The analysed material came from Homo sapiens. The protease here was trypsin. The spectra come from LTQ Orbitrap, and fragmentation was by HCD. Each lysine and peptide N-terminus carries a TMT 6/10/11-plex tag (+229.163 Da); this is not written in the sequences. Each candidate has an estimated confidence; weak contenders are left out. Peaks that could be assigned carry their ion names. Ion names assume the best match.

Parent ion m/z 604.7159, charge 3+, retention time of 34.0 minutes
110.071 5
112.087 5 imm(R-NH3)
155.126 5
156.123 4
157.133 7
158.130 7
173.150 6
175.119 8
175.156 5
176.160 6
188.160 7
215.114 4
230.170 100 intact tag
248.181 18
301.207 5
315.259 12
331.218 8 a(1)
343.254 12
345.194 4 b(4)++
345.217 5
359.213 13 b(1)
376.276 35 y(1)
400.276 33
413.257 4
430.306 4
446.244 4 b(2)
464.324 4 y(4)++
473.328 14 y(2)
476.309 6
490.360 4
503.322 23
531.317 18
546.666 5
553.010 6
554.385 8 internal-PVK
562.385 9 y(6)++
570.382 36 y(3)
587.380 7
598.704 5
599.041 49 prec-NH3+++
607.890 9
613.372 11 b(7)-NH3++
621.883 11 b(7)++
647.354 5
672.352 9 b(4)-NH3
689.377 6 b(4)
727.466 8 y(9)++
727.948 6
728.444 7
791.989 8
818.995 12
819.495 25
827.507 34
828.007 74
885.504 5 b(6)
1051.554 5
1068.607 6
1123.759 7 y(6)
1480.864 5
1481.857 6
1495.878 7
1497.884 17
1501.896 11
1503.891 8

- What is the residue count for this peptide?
  A total of 10 residues.

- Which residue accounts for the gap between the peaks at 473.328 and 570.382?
  A difference of 97.054 is observed; it matches proline (P), residue mass 97.053.

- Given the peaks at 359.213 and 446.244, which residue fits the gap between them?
  The two peaks differ by 87.031; this matches serine (S), residue mass 87.032.

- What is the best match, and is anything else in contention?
  ESSRPVKPPK
Estimated probability: 99%

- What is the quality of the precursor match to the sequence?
  The calculated m/z comes out at 604.7152, for an error of +1.2 ppm.

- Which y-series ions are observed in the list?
  y1, y2, y3, y4, y6 and y9.

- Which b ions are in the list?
  b1, b2, b4, b6 and b7.